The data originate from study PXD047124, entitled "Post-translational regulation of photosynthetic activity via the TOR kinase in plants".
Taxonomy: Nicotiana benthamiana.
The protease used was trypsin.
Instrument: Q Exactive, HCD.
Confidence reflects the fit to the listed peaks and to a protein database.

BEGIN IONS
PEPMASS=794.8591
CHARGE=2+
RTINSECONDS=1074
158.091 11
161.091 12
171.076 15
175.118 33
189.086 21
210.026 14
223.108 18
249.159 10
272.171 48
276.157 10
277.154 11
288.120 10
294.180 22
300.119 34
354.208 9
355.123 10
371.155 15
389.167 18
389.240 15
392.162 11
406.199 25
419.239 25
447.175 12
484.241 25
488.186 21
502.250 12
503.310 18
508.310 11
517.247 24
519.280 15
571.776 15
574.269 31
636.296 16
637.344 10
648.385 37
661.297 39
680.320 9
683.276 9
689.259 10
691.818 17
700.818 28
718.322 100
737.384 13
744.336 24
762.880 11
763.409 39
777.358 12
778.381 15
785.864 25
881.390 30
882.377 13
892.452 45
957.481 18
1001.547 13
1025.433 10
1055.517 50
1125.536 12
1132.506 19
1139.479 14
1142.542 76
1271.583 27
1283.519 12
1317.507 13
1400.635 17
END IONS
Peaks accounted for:
158.091 y1-NH3
161.091 a2
171.076 b2-H2O
175.118 y1
189.086 b2
272.171 y2
300.119 b3-H2O
419.239 y3
447.175 b4
571.776 y9²⁺
636.296 y10²⁺
648.385 y5
691.818 y11-H2O²⁺
700.818 y11²⁺
744.336 y12²⁺
763.409 y6
892.452 y7
1055.517 y8
1142.542 y9
1271.583 y10
1400.635 y11
Peptide candidates: {"TSEESYEDTKFPR": "99%"}
Modified residues: none
Calculated mass: 1587.7053 Da
Mass error: -1.0 ppm
Residues the ladder does not order: T9-K10
Apparently also in the isolation window: GGGGGGYGSGGSSYGSGGGSYGSGGGGGGGR, charge 3, m/z 795.32; its peaks: y7 517.247, y8 574.269, y9 661.297, y10 718.322, y11 881.390, y13 1025.433, y15 1139.479